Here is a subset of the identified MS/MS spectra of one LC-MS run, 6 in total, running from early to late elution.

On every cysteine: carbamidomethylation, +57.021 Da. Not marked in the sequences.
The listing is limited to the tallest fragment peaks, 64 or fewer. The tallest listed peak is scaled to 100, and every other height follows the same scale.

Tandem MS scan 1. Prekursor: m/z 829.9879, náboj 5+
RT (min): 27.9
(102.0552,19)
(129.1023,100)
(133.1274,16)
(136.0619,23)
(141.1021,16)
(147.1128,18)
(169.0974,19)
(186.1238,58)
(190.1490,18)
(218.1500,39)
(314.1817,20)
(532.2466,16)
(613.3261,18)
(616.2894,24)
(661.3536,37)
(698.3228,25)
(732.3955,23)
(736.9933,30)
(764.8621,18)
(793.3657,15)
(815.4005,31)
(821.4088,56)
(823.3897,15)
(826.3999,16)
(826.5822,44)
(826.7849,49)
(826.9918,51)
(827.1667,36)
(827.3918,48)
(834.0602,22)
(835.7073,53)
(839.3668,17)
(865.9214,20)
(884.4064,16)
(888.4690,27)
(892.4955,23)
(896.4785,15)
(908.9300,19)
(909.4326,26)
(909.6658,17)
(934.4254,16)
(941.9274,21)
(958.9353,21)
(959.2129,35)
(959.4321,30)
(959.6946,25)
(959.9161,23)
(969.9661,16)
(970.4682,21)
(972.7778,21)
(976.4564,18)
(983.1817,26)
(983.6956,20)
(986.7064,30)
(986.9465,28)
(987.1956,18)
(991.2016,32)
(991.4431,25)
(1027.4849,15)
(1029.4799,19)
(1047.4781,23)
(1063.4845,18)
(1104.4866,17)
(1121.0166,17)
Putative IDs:
* GKQAEVANQETKEDLPAEN(deam)GETKTEESPASDEAGEKEAK	90%
Modified residues: deamidation on N19
Calculated mass: 4144.9044 Da
Error: -0.3 ppm
Explained intensity: 54%
Taxon: Homo sapiens
Order taken from the database: G1-K2, A4-V6, A7-D14, P16-E18, G20-K23, T24-S27, P28-A29, D31-E32, G34-E37
Peaks accounted for: 147.1128: y1 | 218.1500: y2 | 661.3536: y6 | 732.3955: y7 | 976.4564: y9 | 1063.4845: y10 | 532.2466: y10(2+) | 616.2894: y12(2+) | 839.3668: y16(2+) | 698.3228: y20(3+) | 1104.4866: y21(2+) | 835.7073: y24(3+) | 186.1238: b2 | 314.1817: b3 | 613.3261: b6 | 764.8621: b14(2+) | 821.4088: b15(2+) | 969.9661: b18(2+) | 1027.4849: b19(2+) | 129.1023: y1-18 | 959.4321: y9-17 | 169.0974: b2-17 | 909.4326: b9-17 | 1047.4781: b20-17(2+) | 826.3999: parent-18(5+) | 826.5822: parent-17(5+) | 102.0552: imm(E) | 826.7849: parent-17(5+) isotope | 826.9918: parent-17(5+) 2nd isotope | 970.4682: b18(2+) isotope

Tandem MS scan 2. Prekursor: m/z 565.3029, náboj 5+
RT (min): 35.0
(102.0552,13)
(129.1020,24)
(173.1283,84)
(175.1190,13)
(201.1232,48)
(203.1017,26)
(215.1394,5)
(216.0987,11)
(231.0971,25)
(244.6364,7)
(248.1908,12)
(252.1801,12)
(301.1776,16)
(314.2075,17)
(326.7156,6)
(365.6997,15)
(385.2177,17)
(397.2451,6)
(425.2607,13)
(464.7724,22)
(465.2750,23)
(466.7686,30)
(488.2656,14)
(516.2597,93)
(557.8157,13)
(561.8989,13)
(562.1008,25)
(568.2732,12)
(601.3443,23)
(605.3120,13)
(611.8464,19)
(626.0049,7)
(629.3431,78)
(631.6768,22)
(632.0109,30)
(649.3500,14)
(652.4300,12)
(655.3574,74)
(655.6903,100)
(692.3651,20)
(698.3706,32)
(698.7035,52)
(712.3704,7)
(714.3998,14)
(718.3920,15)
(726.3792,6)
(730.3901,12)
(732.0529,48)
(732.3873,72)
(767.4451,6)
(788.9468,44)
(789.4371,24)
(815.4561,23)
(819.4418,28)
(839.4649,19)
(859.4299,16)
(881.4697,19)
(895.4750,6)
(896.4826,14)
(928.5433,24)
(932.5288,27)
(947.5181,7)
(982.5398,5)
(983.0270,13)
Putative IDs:
* IRDMITEASQTPKEPTKEDVKLHR	99%
Modified residues: none
Calculated mass: 2821.4756 Da
Error: +0.9 ppm
Explained intensity: 59%
Taxon: Homo sapiens
Order taken from the database: I1-D3, S9-Q10, P12-E14, P15-K17, V20-K21, L22-H23
Peaks accounted for: 175.1190: y1 | 425.2607: y3 | 652.4300: y5 | 326.7156: y5(2+) | 767.4451: y6 | 896.4826: y7 | 611.8464: y10(2+) | 788.9468: y13(2+) | 839.4649: y14(2+) | 631.6768: y16(3+) | 982.5398: y17(2+) | 655.3574: y17(3+) | 698.3706: y18(3+) | 732.0529: y19(3+) | 385.2177: b3 | 516.2597: b4 | 629.3431: b5 | 730.3901: b6 | 365.6997: b6(2+) | 859.4299: b7 | 252.1801: b2-18 | 712.3704: b6-18 | 488.2656: a4 | 601.3443: a5 | 561.8989: parent-17(5+) | 102.0552: imm(E) | 562.1008: parent-17(5+) isotope | 632.0109: y16(3+) isotope | 655.6903: y17(3+) isotope | 698.7035: y18(3+) isotope | 732.3873: y19(3+) isotope

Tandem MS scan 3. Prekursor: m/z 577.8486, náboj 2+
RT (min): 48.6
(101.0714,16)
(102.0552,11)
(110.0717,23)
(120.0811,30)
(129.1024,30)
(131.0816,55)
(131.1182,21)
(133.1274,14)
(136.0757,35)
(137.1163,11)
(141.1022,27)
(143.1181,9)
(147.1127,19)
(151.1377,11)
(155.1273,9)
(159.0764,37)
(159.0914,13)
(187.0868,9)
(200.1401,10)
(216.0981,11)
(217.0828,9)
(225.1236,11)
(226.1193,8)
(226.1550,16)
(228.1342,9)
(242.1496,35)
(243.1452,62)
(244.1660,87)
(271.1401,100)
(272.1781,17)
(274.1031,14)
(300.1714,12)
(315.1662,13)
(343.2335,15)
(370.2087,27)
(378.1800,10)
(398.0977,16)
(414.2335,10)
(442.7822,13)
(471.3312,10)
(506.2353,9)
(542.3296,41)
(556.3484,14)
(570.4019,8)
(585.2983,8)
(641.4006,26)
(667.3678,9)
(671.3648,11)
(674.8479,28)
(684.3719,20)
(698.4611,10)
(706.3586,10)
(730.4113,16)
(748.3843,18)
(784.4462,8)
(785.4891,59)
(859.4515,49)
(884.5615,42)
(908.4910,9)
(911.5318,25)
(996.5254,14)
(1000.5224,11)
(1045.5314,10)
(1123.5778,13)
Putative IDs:
* (carb)-GGIVSQVKVPK	99%
Modified residues: carbamylation on the N-terminus
Calculated mass: 1153.6819 Da
Error: +0.6 ppm
Explained intensity: 43%
Taxon: Homo sapiens
Order taken from the database: G1-I3
Peaks accounted for: 147.1127: y1 | 244.1660: y2 | 343.2335: y3 | 471.3312: y4 | 570.4019: y5 | 698.4611: y6 | 785.4891: y7 | 884.5615: y8 | 442.7822: y8(2+) | 271.1401: b3 | 370.2087: b4 | 585.2983: b6 | 684.3719: b7 | 911.5318: b9 | 129.1024: y1-18 | 226.1550: y2-18 | 243.1452: a3 | 315.1662: VSQ internal | 414.2335: VSQV internal | 101.0714: imm(Q)

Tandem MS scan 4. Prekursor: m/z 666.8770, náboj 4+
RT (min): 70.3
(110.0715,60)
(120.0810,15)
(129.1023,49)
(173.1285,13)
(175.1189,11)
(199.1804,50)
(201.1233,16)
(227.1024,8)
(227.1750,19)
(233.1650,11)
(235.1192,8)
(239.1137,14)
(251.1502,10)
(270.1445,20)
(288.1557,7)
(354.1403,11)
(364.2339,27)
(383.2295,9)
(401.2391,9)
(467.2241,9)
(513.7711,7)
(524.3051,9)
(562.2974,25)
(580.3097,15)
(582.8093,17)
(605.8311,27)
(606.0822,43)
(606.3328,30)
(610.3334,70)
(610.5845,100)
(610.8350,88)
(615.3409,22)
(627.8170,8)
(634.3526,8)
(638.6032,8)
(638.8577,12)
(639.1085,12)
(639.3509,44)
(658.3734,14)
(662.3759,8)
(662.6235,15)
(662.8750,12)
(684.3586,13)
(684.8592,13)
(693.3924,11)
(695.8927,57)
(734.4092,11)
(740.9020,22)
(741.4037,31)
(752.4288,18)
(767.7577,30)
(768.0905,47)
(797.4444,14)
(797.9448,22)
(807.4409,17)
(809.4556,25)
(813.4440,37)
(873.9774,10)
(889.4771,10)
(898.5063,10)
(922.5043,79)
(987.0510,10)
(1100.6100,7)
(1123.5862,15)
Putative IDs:
* IIHTDIKPENILLSVNEQYIRR	99%
Modified residues: none
Calculated mass: 2663.4759 Da
Error: +1.1 ppm
Explained intensity: 69%
Taxon: Homo sapiens
Order taken from the database: S14-R21
Peaks accounted for: 175.1189: y1 | 582.8093: y9(2+) | 639.3509: y10(2+) | 695.8927: y11(2+) | 752.4288: y12(2+) | 809.4556: y13(2+) | 873.9774: y14(2+) | 922.5043: y15(2+) | 615.3409: y15(3+) | 1100.6100: y18(2+) | 767.7577: y19(3+) | 813.4440: y20(3+) | 610.3334: y20(4+) | 638.6032: y21(4+) | 227.1750: b2 | 364.2339: b3 | 580.3097: b5 | 693.3924: b6 | 562.2974: b5-18 | 199.1804: a2 | 662.3759: parent-18(4+) | 662.6235: parent-17(4+) | 173.1285: LS-28 internal | 201.1233: LS internal | 227.1024: PE internal | 239.1137: HT internal | 251.1502: IH internal | 354.1403: HTD internal | 467.2241: IHTD internal | 110.0715: imm(H) | 610.5845: y20(4+) isotope | 610.8350: y20(4+) 2nd isotope | 638.8577: y21(4+) isotope | 639.1085: y21(4+) 2nd isotope | 662.8750: parent-17(4+) isotope | 768.0905: y19(3+) isotope

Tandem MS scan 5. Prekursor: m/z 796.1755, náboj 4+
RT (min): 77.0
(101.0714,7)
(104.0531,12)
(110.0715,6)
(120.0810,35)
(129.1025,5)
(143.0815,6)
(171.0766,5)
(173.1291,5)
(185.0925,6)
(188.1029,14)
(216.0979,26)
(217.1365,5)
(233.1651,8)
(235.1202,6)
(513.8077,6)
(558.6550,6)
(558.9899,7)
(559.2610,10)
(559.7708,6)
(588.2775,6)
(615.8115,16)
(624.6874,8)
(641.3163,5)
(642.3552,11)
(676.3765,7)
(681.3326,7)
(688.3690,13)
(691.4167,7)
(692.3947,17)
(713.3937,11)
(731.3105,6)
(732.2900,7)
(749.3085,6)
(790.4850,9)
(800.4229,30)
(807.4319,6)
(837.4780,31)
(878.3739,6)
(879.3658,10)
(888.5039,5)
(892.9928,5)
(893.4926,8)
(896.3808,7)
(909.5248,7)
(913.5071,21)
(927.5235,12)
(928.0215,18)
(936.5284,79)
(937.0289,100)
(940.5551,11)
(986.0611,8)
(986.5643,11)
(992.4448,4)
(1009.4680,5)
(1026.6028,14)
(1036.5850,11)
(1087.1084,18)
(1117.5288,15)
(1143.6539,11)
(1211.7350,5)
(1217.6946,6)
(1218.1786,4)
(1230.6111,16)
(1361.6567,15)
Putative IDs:
* NTNGSQFFITTVPTPHLDGKHVVFGQVIK	90%
Modified residues: none
Calculated mass: 3180.6720 Da
Error: +0.3 ppm
Explained intensity: 62%
Taxon: Homo sapiens
Order taken from the database: N1-T2, N3-F8, P13-T14, P15-D18, G19-K20, H21-V22, F24-K29
Peaks accounted for: 691.4167: y6 | 790.4850: y7 | 1026.6028: y9 | 513.8077: y9(2+) | 1211.7350: y11 | 837.4780: y15(2+) | 558.6550: y15(3+) | 936.5284: y17(2+) | 624.6874: y17(3+) | 986.0611: y18(2+) | 1036.5850: y19(2+) | 1087.1084: y20(2+) | 1143.6539: y21(2+) | 216.0979: b2 | 896.3808: b8 | 1009.4680: b9 | 129.1025: y1-18 | 927.5235: y17-18(2+) | 928.0215: y17-17(2+) | 731.3105: b7-18 | 732.2900: b7-17 | 878.3739: b8-18 | 879.3658: b8-17 | 992.4448: b9-17 | 188.1029: a2 | 235.1202: PH internal | 101.0714: imm(Q) | 110.0715: imm(H) | 120.0810: imm(F) | 558.9899: y15(3+) isotope | 937.0289: y17(2+) isotope | 986.5643: y18(2+) isotope

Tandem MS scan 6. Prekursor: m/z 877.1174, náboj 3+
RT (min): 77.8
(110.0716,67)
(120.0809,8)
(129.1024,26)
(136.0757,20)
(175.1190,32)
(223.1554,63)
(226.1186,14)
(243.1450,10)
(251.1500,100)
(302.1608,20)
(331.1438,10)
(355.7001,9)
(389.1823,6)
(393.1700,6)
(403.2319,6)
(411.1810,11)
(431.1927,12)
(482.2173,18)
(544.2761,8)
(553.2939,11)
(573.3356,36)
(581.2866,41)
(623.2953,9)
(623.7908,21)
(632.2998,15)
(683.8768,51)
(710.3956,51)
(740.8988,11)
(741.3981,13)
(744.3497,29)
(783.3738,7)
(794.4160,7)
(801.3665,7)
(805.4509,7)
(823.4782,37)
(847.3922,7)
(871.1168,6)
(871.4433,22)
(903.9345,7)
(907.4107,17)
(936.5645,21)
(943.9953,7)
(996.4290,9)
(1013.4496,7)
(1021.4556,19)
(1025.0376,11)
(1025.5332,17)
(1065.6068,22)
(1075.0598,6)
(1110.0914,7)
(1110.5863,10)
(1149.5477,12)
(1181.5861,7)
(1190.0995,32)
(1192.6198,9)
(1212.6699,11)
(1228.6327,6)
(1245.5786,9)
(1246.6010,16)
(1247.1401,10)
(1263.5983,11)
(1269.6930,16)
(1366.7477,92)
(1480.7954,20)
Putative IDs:
* HLCAVYYNKNPGFEIIHGLLDR	99%
Modified residues: only the fixed ones
Calculated mass: 2628.3271 Da
Error: +1.2 ppm
Explained intensity: 87%
Taxon: Homo sapiens
Order taken from the database: H1-L2, G18-L19, L20-D21
Peaks accounted for: 175.1190: y1 | 403.2319: y3 | 573.3356: y5 | 710.3956: y6 | 355.7001: y6(2+) | 823.4782: y7 | 936.5645: y8 | 1065.6068: y9 | 1212.6699: y10 | 1269.6930: y11 | 1366.7477: y12 | 683.8768: y12(2+) | 1480.7954: y13 | 740.8988: y13(2+) | 1025.0376: y17(2+) | 1110.0914: y19(2+) | 1190.0995: y20(2+) | 251.1500: b2 | 411.1810: b3 | 482.2173: b4 | 581.2866: b5 | 744.3497: b6 | 907.4107: b7 | 1021.4556: b8 | 1149.5477: b9 | 1263.5983: b10 | 632.2998: b10(2+) | 847.3922: b14(2+) | 903.9345: b15(2+) | 1181.5861: y20-17(2+) | 393.1700: b3-18 | 1245.5786: b10-18 | 623.2953: b10-18(2+) | 623.7908: b10-17(2+) | 223.1554: a2 | 553.2939: a5 | 871.1168: parent-18(3+) | 871.4433: parent-17(3+) | 243.1450: NK internal | 331.1438: CAV internal | 431.1927: PGFE internal | 544.2761: PGFEI internal | 110.0716: imm(H) | 120.0809: imm(F) | 136.0757: imm(Y) | 741.3981: y13(2+) isotope | 1025.5332: y17(2+) isotope | 1110.5863: y19(2+) isotope

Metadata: The sample was prepared from Homo sapiens. Conditions of this sample: extract: whole proteome; method: triplex SILAC (light/medium/heavy), basic reversed-phase fractionation, Q Exactive; silac mix: light lenalidomide 1 uM, medium lenalidomide 10 uM, heavy DMSO; fraction: 04. Protein digestion was performed with trypsin. Fragment ions were generated by HCD.